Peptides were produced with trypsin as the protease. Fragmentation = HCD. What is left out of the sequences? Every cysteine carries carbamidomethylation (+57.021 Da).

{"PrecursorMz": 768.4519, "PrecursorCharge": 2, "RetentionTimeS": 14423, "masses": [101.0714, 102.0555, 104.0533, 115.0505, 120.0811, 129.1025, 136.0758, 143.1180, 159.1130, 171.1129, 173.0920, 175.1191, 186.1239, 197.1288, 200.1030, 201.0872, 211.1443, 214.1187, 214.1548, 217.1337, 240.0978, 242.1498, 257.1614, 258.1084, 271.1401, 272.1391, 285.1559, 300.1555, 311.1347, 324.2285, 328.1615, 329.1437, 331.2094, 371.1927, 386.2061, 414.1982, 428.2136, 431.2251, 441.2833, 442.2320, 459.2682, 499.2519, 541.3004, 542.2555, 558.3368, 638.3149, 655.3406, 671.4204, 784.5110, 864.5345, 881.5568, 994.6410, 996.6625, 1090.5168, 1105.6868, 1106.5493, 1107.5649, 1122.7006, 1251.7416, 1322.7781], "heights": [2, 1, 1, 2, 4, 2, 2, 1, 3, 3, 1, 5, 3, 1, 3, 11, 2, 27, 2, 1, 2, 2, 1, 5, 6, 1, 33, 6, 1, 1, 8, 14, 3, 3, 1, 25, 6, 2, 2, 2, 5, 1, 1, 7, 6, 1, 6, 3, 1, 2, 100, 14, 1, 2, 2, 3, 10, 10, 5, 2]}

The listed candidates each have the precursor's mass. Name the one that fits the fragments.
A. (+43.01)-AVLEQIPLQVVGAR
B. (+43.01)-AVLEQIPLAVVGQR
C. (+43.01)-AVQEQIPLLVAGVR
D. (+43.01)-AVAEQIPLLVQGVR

Candidate D. For the b and y ions, the match counts are 4 for A, 6 for B, 5 for C and 18 for D.

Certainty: very strong
Ions assigned: {"175.1191": "y_1", "331.2094": "y_3", "459.2682": "y_4", "558.3368": "y_5", "671.4204": "y_6", "784.5110": "y_7", "881.5568": "y_8", "441.2833": "y_8²⁺", "994.6410": "y_9", "1122.7006": "y_10", "1251.7416": "y_11", "1322.7781": "y_12", "115.0505": "b_1", "214.1187": "b_2", "285.1559": "b_3", "414.1982": "b_4", "542.2555": "b_5", "655.3406": "b_6", "864.5345": "y_8-NH3", "638.3149": "b_6-NH3", "186.1239": "a_2", "257.1614": "a_3", "386.2061": "a_4", "143.1180": "internal VA-CO", "171.1129": "internal VA", "173.0920": "internal AE-CO", "201.0872": "internal AE", "211.1443": "internal IP", "214.1548": "internal QI-CO", "240.0978": "internal EQ-H2O", "242.1498": "internal QI", "258.1084": "internal EQ", "300.1555": "internal VAE", "311.1347": "internal AEQ-H2O", "324.2285": "internal IPL", "329.1437": "internal AEQ", "371.1927": "internal EQI", "428.2136": "internal VAEQ", "442.2320": "internal AEQI", "101.0714": "Q immonium", "102.0555": "E immonium"}